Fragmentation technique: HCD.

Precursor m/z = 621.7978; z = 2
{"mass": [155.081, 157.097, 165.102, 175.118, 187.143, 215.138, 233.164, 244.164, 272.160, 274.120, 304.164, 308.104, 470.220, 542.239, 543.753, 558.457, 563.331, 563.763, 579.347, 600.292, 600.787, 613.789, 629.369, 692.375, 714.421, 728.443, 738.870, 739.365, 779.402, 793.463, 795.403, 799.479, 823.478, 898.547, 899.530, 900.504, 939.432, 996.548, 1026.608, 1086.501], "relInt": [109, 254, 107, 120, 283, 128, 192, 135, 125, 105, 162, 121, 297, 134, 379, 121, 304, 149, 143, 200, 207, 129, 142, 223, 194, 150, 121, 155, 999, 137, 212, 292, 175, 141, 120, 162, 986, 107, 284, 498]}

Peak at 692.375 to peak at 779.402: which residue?
Gap of 87.027 observed, consistent with residue mass 87.032 for serine (S).

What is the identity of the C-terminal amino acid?
Lysine [K].

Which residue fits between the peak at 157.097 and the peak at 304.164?
The spacing comes out at 147.067. That corresponds to phenylalanine (F), residue mass 147.068.

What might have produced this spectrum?
[+43.0058]-LFC[+57.0215]SEYRPK
Assignment confidence: very high, 99%
Competing matches: none

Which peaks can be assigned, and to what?
157.097: b1+
244.164: y2+
304.164: b2+
308.104: internal FC[+57.0215]
470.220: y7++
543.753: y8++
563.331: y4+
692.375: y5+
779.402: y6+
939.432: y7+
1086.501: y8+

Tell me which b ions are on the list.
b1 and b2.